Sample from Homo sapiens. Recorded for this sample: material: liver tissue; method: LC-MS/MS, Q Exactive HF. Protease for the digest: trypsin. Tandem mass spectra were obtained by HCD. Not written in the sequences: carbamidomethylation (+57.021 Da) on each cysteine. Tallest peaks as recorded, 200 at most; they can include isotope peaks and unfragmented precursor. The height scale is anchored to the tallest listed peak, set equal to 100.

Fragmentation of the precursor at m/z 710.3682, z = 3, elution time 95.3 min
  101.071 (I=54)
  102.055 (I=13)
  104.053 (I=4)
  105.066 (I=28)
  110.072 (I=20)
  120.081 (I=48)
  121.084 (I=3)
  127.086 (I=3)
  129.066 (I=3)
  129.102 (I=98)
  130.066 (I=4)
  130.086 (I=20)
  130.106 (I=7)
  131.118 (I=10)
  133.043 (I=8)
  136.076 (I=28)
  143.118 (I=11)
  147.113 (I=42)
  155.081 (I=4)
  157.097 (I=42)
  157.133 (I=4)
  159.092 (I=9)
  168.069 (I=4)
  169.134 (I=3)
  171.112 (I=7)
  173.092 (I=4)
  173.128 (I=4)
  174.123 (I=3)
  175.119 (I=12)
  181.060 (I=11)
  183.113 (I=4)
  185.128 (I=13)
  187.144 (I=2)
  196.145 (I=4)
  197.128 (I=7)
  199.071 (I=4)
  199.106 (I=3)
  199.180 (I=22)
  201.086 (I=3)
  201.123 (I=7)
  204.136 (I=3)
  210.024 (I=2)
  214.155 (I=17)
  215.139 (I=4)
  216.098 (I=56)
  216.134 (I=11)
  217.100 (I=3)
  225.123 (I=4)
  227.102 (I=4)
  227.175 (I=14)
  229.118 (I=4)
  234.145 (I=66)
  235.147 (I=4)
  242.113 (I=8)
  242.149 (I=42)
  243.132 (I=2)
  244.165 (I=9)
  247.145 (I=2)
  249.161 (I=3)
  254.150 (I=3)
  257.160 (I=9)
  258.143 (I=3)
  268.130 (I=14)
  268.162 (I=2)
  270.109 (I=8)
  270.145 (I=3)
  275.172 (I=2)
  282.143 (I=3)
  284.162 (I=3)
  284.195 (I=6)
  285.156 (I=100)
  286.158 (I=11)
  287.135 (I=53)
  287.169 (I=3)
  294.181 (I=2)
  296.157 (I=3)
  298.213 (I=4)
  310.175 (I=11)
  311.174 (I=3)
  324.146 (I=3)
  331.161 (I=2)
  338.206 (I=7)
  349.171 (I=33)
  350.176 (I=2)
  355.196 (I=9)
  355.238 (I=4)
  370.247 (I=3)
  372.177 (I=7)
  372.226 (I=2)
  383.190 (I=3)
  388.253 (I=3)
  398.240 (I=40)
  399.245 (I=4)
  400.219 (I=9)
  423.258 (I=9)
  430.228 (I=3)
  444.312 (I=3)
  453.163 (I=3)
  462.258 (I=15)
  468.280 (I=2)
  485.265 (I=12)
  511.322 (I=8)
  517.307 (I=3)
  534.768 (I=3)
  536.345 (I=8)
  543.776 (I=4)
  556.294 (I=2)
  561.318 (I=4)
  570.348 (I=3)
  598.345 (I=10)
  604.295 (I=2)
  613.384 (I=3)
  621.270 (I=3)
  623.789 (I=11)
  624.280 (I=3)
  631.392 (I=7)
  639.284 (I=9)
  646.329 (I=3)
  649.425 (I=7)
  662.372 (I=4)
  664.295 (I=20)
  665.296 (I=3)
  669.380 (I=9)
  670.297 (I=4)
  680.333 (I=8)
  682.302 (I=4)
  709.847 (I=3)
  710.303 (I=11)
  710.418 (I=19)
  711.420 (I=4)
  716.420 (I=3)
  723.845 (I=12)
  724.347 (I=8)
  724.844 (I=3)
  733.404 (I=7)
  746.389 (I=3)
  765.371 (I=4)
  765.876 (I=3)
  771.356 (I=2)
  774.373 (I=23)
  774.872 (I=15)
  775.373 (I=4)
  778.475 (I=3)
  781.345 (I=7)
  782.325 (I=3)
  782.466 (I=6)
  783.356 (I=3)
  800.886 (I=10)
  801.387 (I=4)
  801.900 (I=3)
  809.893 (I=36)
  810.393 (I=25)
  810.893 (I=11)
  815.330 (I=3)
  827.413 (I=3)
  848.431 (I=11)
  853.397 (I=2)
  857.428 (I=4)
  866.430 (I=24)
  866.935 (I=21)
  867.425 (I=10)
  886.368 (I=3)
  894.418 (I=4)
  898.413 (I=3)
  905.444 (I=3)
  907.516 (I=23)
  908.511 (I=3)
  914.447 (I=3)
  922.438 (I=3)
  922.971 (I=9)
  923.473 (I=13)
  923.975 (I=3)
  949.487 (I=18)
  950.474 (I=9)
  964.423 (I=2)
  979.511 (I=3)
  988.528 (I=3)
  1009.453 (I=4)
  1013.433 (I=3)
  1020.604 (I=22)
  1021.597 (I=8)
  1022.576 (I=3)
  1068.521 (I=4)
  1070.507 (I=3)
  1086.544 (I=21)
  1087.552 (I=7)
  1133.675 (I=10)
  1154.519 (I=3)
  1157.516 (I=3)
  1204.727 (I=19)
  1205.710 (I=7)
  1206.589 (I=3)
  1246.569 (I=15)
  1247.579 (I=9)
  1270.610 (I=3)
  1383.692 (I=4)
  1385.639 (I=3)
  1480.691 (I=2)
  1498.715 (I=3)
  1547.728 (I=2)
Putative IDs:
1) (carb)-IQIIATSLCHTDATVIDSK: 99%
Modified residues: carbamylation on the N-terminus
Chemical formula: C90H153N25O32S
Calculated mass: 2128.0834 Da
Error: -0.3 ppm
Bond coverage: 18 of 18
From protein: All-trans-retinol dehydrogenase [NAD(+)] ADH4 (ADH4, P08319)
Residues: 39-57
Precursor neutral mass: 2128.083 Da
Order not shown by the fragments: none
Peaks accounted for:
y1 +K: 147.113
y2 +S: 234.145
y3 +D: 349.171
y4 +I: 462.258
y5 +V: 561.318
y6 +T: 662.372
y7 +A: 733.404
y8 +D: 848.431
y9 +T: 949.487
y10 +H: 1086.544
y10++: 543.776
y11 +C: 1246.569
y11++: 623.789
y12++ +L: 680.333
y13++ +S: 723.845
y14 +T: 1547.728
y14++: 774.373
y15++ +A: 809.893
y16++ +I: 866.430
y17++ +I: 922.971
b1 +(carb)-I: 157.097
b2 +Q: 285.156
b3 +I: 398.240
b4 +I: 511.322
y1-NH3: 130.086
y2-H2O: 216.134
y3-H2O: 331.161
y10-H2O: 1068.521
y10-H2O++: 534.768
y14-H2O++: 765.371
y15-H2O++: 800.886
y16-H2O++: 857.428
b2-NH3: 268.130
a1: 129.102
a2: 257.160
a3: 370.247
int AT-H2O: 155.081
int IA-CO: 157.133
int AT: 173.092
int SL-CO: 173.128
int SL-H2O: 183.113
int IA: 185.128
int II-CO: 199.180
int SL: 201.123
int QI-CO: 214.155
int II: 227.175
int ID: 229.118
int QI: 242.149
int IIA: 298.213
immonium Q: 101.071
immonium H: 110.072
immonium C(cam): 133.043
a1 isotope: 130.106
y2 isotope: 235.147
b2 isotope: 286.158
y3 isotope: 350.176
b3 isotope: 399.245
y13++ isotope: 724.347
y13++ 2nd isotope: 724.844
y14-H2O++ isotope: 765.876
y14++ isotope: 774.872
y14++ 2nd isotope: 775.373
y15-H2O++ isotope: 801.387
y15++ isotope: 810.393
y15++ 2nd isotope: 810.893
y16++ isotope: 866.935
y17++ isotope: 923.473
y17++ 2nd isotope: 923.975
y10 isotope: 1087.552
y11 isotope: 1247.579